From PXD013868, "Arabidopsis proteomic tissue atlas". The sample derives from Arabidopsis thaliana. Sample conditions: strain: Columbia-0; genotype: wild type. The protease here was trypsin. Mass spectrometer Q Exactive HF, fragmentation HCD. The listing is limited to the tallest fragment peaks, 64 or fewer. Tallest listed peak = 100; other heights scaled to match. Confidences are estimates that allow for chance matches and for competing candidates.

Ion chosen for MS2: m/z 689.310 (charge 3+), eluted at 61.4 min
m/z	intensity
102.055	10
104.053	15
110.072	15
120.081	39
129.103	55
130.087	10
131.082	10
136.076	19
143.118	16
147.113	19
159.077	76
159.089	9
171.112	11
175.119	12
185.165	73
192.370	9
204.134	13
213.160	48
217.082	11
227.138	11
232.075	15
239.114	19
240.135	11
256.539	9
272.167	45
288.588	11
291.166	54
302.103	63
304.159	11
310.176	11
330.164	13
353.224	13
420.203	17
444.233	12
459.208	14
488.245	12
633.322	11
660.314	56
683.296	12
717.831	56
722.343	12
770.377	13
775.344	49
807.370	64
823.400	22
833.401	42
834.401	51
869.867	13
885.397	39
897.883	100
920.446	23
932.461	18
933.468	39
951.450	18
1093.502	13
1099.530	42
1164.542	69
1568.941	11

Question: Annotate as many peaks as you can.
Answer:
102.055 E immonium
104.053 M immonium
110.072 H immonium
129.103 y1-H2O
130.087 y1-NH3
131.082 a2
136.076 Y immonium
147.113 y1
159.077 b2
204.134 y2
291.166 y3
330.164 int. TID
420.203 y4
633.322 y6
660.314 y12++
683.296 parent-H2O+++
717.831 y13++
770.377 y7
775.344 y14++
885.397 y8
897.883 y17++
1099.530 y10

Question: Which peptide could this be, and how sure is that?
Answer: TGLGGMDN(deam)GYTIDHNVESGK [0.98]

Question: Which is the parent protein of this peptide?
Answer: Serine/threonine-protein phosphatase 7 (PP7, Q9FN02), residues 313 to 332.

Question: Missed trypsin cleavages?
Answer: Missed cleavages: none.

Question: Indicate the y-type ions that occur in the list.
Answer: y1, y2, y3, y4, y6, y7, y8, y10, y12, y13, y14 and y17.

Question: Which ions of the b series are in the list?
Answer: b2.